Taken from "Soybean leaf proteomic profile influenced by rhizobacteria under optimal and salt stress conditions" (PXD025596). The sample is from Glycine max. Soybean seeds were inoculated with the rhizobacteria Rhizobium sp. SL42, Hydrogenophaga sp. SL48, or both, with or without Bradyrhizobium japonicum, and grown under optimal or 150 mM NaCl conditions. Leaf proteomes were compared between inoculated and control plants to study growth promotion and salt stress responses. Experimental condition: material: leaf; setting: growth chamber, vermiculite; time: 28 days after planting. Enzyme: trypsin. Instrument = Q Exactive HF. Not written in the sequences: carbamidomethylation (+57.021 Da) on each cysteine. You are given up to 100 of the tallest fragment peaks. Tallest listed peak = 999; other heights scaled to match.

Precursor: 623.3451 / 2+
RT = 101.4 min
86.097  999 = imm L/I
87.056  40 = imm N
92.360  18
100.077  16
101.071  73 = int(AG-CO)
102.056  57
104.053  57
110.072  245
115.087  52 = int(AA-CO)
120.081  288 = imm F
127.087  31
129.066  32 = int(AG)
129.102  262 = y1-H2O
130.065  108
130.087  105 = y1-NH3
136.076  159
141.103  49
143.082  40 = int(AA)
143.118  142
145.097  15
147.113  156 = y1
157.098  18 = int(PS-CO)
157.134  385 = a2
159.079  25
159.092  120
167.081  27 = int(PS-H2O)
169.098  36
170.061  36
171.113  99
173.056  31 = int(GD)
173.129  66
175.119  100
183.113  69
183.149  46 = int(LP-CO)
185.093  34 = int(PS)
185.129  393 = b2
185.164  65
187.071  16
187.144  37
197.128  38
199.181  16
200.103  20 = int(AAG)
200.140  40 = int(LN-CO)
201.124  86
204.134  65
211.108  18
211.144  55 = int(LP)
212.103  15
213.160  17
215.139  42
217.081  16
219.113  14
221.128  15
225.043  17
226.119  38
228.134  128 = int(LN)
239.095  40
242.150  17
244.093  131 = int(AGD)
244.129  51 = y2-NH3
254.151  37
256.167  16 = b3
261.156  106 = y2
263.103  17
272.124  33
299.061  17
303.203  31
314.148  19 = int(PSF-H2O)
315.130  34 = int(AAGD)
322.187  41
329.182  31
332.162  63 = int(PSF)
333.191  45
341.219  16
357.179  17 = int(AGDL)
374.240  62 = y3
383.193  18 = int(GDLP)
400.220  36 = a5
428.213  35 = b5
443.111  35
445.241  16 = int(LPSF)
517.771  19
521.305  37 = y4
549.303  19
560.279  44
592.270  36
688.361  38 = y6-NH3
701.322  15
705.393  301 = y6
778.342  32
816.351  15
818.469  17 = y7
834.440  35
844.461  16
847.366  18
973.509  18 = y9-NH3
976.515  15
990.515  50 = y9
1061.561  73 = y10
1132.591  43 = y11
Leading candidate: LAAGDLPSFLNK [secure, 99%]
Elemental formula: C57H92N14O17
Explained intensity: 63%
Protein: Glycosyltransferase (LOC100787483, I1MP01)
Neutral mass: 1244.676 Da